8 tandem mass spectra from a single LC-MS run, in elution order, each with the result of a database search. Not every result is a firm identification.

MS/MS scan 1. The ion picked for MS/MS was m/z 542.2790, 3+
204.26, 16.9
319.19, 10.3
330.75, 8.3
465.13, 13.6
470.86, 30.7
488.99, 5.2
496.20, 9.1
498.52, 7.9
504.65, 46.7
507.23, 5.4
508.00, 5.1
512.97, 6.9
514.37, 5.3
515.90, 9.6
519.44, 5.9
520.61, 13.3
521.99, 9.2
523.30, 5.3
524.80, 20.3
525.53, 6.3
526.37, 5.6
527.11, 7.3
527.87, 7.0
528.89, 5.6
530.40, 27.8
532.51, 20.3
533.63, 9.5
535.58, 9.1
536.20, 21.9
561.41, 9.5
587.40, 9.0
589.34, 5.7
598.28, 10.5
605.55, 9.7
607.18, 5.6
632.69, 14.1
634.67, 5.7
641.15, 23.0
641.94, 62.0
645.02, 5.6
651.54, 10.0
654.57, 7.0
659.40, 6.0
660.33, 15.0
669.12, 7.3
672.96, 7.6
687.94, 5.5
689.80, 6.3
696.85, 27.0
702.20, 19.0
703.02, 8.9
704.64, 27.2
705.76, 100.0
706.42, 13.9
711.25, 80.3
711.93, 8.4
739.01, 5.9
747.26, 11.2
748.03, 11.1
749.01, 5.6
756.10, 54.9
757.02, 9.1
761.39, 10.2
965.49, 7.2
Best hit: ITKSEYN[+0.9840]QVNKN[+0.9840]GK
ID confidence: low, 55%
Could also be: ITKSEYNQ[+0.9840]VNKN[+0.9840]GK [low, 40%]
Taxon: Lactiplantibacillus plantarum
Interpreted peaks (top candidate): 204.26 = y_2 | 319.19 = y_3 | 561.41 = y_5 | 660.33 = y_6 | 330.75 = y_6++ | 598.28 = y_10++ | 641.94 = y_11++ | 705.76 = y_12++ | 470.86 = y_12+++ | 756.10 = y_13++ | 504.65 = y_13+++ | 965.49 = b_8 | 711.25 = b_12++

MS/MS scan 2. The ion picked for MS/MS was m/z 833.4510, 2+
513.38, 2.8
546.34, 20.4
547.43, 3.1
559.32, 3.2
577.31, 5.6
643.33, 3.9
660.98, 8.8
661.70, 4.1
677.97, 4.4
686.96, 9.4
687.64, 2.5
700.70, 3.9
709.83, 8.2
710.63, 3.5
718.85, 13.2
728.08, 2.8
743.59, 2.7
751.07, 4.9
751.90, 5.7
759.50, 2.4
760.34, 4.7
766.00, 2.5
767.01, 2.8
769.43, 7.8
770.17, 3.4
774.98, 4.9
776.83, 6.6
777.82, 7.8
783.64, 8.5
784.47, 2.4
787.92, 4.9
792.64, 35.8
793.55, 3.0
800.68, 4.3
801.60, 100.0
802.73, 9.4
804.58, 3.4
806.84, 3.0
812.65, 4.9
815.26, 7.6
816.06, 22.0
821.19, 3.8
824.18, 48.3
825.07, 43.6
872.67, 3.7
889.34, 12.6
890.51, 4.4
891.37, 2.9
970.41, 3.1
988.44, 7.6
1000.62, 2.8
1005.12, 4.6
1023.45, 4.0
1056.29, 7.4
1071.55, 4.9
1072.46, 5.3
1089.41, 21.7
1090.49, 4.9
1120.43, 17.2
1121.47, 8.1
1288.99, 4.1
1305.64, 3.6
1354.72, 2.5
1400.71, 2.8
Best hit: TKM[+15.9949]SITVNNN[+0.9840]GKITK
ID confidence: high, 98%
Could also be: none
Precursor mass error: +6.4 ppm | Cleavages seen: 5 of 14 | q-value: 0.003 | Taxon: Lactiplantibacillus plantarum
Interpreted peaks: 546.34 = y_5 | 889.34 = y_8 | 1089.41 = y_10 | 718.85 = y_13++ | 577.31 = b_5 | 1120.43 = b_10 | 1305.64 = b_12 | 643.33 = y_6-H2O | 970.41 = y_9-H2O | 1071.55 = y_10-H2O | 1072.46 = y_10-NH3 | 559.32 = b_5-H2O | 1400.71 = b_13-H2O | 660.98 = y_6 or b_6-NH3 | 709.83 = b_13++ or y_13-H2O++ | 824.18 = prec-H2O++ | 547.43 = y_5 13C | 890.51 = y_8 13C | 1090.49 = y_10 13C | 1121.47 = b_10 13C

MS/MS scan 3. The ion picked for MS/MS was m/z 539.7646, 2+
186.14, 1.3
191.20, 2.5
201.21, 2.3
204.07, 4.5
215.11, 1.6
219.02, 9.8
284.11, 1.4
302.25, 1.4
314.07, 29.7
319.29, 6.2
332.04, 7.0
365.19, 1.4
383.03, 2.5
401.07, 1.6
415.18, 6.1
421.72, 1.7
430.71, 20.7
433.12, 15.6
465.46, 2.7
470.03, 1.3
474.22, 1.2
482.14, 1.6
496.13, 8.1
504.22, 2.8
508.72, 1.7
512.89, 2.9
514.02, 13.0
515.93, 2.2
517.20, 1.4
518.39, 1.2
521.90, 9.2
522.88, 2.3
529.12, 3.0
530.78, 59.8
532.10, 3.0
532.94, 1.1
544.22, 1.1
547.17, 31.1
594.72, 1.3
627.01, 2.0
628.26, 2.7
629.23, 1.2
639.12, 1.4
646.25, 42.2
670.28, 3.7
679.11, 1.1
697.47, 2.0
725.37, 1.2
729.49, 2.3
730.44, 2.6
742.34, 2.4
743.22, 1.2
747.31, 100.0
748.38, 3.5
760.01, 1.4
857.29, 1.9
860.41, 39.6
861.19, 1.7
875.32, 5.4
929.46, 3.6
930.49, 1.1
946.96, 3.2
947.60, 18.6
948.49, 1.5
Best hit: MSITVNNN[+0.9840]GK
ID confidence: high, 98%
Could also be: none
Precursor mass error: +2.0 ppm | Cleavages seen: 6 of 9 | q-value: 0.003 | Taxon: Lactiplantibacillus plantarum
Interpreted peaks: 204.07 = y_2 | 547.17 = y_5 | 646.25 = y_6 | 747.31 = y_7 | 860.41 = y_8 | 430.71 = y_8++ | 947.60 = y_9 | 219.02 = b_2 | 332.04 = b_3 | 532.10 = b_5 | 875.32 = b_8 | 529.12 = y_5-H2O | 929.46 = y_9-H2O | 314.07 = b_3-H2O | 742.34 = b_7-H2O | 504.22 = a_5 | 433.12 = y_4 or b_4 | 530.78 = prec-H2O++ | 532.94 = b_5 13C | 748.38 = y_7 13C | 948.49 = y_9 13C

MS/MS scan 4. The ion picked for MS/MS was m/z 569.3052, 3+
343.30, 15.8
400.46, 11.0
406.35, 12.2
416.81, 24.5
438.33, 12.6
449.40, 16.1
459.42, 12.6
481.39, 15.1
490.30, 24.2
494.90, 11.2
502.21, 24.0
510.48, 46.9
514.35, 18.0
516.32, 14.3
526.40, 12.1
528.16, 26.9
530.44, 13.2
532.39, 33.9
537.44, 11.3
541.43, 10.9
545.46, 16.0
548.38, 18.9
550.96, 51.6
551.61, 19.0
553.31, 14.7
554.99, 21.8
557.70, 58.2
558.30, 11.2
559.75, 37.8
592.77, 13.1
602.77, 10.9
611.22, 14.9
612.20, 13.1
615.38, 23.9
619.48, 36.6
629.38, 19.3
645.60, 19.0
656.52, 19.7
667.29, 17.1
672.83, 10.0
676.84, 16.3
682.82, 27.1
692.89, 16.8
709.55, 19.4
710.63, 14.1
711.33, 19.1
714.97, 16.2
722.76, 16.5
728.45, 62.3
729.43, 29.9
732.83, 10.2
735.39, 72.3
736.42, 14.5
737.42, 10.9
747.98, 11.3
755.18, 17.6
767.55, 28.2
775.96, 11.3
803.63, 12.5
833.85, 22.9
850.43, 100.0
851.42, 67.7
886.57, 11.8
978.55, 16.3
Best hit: RADGQTVKN[+0.9840]GNILYR
ID confidence: fairly high, 90%
Could also be: none
Precursor mass error: +1.8 ppm | Cleavages seen: 6 of 14 | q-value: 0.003 | Taxon: Lactiplantibacillus plantarum
Interpreted peaks: 735.39 = y_6 | 850.43 = y_7 | 978.55 = y_8 | 343.30 = b_3 | 528.16 = b_5 | 629.38 = b_6 | 728.45 = b_7 | 619.48 = b_12-H2O++ | 729.43 = b_7 13C | 736.42 = y_6 13C | 851.42 = y_7 13C

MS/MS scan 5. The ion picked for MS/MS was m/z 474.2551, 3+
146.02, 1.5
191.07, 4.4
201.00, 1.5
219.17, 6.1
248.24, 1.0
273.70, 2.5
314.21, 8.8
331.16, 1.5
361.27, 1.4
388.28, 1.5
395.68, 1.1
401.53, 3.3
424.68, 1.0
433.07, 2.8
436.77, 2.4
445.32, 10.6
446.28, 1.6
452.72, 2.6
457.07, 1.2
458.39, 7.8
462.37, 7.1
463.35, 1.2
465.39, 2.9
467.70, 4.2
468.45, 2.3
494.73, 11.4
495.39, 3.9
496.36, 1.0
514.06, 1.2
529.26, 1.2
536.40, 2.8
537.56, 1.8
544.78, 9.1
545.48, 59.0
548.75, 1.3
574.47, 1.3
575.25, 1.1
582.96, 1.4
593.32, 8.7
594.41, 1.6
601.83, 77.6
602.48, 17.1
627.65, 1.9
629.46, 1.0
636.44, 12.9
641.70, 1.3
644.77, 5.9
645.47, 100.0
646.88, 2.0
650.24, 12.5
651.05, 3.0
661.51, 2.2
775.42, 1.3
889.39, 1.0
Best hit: MSITVNNN[+0.9840]GKITK
ID confidence: fairly high, 95%
Could also be: none
Precursor mass error: +3.0 ppm | Cleavages seen: 7 of 12 | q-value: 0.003 | Taxon: Lactiplantibacillus plantarum
Interpreted peaks: 273.70 = y_5++ | 661.51 = y_6 | 445.32 = y_8++ | 494.73 = y_9++ | 545.48 = y_10++ | 601.83 = y_11++ | 645.47 = y_12++ | 219.17 = b_2 | 433.07 = b_4 | 536.40 = y_10-H2O++ | 636.44 = y_12-H2O++ | 314.21 = b_3-H2O | 191.07 = a_2 | 593.32 = y_11-NH3++ or y_11-H2O++

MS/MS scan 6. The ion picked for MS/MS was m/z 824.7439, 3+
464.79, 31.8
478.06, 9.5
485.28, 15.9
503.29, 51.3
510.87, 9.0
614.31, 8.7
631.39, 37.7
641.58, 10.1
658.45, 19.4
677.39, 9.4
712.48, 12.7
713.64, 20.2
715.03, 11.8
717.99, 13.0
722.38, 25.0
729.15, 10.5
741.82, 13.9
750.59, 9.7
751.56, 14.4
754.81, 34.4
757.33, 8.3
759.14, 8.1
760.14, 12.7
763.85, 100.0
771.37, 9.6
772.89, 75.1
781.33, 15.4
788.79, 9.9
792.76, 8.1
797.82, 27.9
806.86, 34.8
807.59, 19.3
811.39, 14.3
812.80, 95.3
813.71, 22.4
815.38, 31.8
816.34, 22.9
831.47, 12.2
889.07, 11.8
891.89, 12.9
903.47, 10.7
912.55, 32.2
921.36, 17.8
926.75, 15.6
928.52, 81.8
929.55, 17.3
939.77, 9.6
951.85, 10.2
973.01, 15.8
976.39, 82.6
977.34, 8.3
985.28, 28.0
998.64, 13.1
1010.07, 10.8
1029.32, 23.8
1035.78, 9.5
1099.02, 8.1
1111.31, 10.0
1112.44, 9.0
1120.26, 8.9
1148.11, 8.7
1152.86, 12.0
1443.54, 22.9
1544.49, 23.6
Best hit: TGLLTGC[+57.0215]HSATDTQTPTVQPATSK
ID confidence: fairly high, 90%
Could also be: none
Precursor mass error: +5.5 ppm | Cleavages seen: 7 of 23 | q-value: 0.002 | Taxon: Lactiplantibacillus plantarum
Interpreted peaks: 503.29 = y_5 | 631.39 = y_6 | 831.47 = y_8 | 928.52 = y_9 | 1029.32 = y_10 | 658.45 = b_13++ | 1443.54 = b_14 | 722.38 = b_14++ | 1544.49 = b_15 | 772.89 = b_15++ | 921.36 = b_18++ | 1120.26 = b_22++ | 485.28 = y_5-H2O | 614.31 = y_6-NH3 | 763.85 = b_15-H2O++ | 912.55 = b_18-H2O++ | 976.39 = b_19-H2O++ | 929.55 = y_9 13C

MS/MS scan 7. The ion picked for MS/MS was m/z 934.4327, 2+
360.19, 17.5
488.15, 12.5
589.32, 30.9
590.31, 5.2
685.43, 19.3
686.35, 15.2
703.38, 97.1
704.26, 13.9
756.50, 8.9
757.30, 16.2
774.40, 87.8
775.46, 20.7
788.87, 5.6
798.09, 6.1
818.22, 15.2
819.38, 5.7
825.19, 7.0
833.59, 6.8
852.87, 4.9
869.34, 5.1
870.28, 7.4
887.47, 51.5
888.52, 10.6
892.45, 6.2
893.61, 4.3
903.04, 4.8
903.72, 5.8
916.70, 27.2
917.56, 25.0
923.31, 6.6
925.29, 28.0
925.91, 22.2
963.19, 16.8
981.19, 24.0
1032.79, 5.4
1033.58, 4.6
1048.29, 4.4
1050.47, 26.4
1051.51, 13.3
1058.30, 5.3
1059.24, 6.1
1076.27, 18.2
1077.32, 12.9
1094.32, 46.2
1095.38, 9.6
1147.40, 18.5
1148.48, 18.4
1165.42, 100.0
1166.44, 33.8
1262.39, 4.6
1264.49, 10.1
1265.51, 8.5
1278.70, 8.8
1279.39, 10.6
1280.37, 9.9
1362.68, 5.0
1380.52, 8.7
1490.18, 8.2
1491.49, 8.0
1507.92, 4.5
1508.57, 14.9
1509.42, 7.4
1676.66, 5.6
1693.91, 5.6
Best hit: SDASS[+27.9949]QVDYLANTQGQR
ID confidence: low, 45%
Could also be: SDAS[+27.9949]SQVDYLANTQGQR [very low, 25%]; S[+27.9949]DASSQVDYLANTQGQR [very low, 20%]
Taxon: Lactiplantibacillus plantarum
Interpreted peaks (top candidate): 360.19 = y_3 | 488.15 = y_4 | 589.32 = y_5 | 774.40 = y_7 | 887.47 = y_8 | 1050.47 = y_9 | 1264.49 = y_11 | 798.09 = y_14++ | 833.59 = y_15++ | 818.22 = b_8 | 981.19 = b_9 | 1094.32 = b_10 | 1279.39 = b_12 | 1380.52 = b_13 | 1508.57 = b_14 | 1693.91 = b_16 | 757.30 = y_7-NH3 | 869.34 = y_8-H2O | 870.28 = y_8-NH3 | 788.87 = y_14-H2O++ | 963.19 = b_9-H2O | 1076.27 = b_10-H2O | 1262.39 = b_12-NH3 | 1362.68 = b_13-H2O | 1491.49 = b_14-NH3 | 1676.66 = b_16-NH3 | 685.43 = y_6-H2O or b_7-H2O | 703.38 = y_6 or b_7 | 1147.40 = b_11-H2O or y_10-H2O | 1165.42 = y_10 or b_11 | 925.29 = prec-H2O++ | 590.31 = y_5 13C | 775.46 = y_7 13C | 819.38 = b_8 13C | 888.52 = y_8 13C | 1051.51 = y_9 13C | 1077.32 = b_10-H2O 13C | 1095.38 = b_10 13C | 1265.51 = y_11 13C | 1280.37 = b_12 13C | 1509.42 = b_14 13C

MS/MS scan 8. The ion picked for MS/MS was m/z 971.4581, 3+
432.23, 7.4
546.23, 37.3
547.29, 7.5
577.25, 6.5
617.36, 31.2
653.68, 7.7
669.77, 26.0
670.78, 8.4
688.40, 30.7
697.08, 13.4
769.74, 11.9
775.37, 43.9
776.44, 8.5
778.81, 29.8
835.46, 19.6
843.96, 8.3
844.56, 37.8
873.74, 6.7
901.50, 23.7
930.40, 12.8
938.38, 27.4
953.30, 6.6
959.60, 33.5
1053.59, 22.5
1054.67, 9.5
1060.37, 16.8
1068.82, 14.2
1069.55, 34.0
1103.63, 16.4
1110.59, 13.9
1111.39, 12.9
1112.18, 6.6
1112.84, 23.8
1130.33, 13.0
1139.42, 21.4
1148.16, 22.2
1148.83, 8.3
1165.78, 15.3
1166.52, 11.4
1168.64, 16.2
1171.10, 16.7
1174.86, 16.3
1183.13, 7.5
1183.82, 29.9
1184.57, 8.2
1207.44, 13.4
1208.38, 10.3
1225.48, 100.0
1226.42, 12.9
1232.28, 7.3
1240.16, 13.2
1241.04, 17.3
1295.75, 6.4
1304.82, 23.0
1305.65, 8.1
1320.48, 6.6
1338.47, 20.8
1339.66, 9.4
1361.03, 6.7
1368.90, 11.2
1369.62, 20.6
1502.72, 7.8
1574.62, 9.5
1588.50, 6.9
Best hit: N[+0.9840]GQYIGKYQLSASYLN[+0.9840]GDYSAANQER
ID confidence: fairly high, 85%
Could also be: NGQ[+0.9840]YIGKYQLSASYLN[+0.9840]GDYSAANQER [very low, 5%]
Precursor mass error: +9.1 ppm | Cleavages seen: 13 of 25 | Taxon: Lactiplantibacillus plantarum
Interpreted peaks (top candidate): 432.23 = y_3 | 546.23 = y_4 | 617.36 = y_5 | 688.40 = y_6 | 775.37 = y_7 | 938.38 = y_8 | 1110.59 = y_10 | 1225.48 = y_11 | 1338.47 = y_12 | 669.77 = y_12++ | 1588.50 = y_14 | 873.74 = y_16++ | 1168.64 = y_21++ | 577.25 = b_5 | 1166.52 = b_10 | 1574.62 = b_14 | 844.56 = b_15++ | 1069.55 = b_19++ | 1112.84 = b_20++ | 1148.83 = b_21++ | 1241.04 = b_23++ | 1369.62 = b_25++ | 1207.44 = y_11-H2O | 1320.48 = y_12-H2O | 835.46 = b_15-H2O++ | 1232.28 = b_23-H2O++ | 930.40 = y_17++ or b_17++ | 1053.59 = b_9 or y_9 | 547.29 = y_4 13C | 776.44 = y_7 13C | 1208.38 = y_11-H2O 13C | 1226.42 = y_11 13C | 1339.66 = y_12 13C

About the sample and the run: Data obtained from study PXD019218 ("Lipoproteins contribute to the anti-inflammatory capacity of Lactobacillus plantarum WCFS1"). In terms of species, the sample is from Lactiplantibacillus plantarum WCFS1. Experimental condition: strain: WCFS1; material: culture supernatant proteins; medium: chemically defined medium; extract: TCA precipitation, SDS-PAGE gel slices; genotype: lgt deletion mutant; fraction: gel slice 5. Digestion enzyme: trypsin. Instrument = LTQ Orbitrap; fragmentation = CID. Fragment m/z values are accurate only to about 0.5.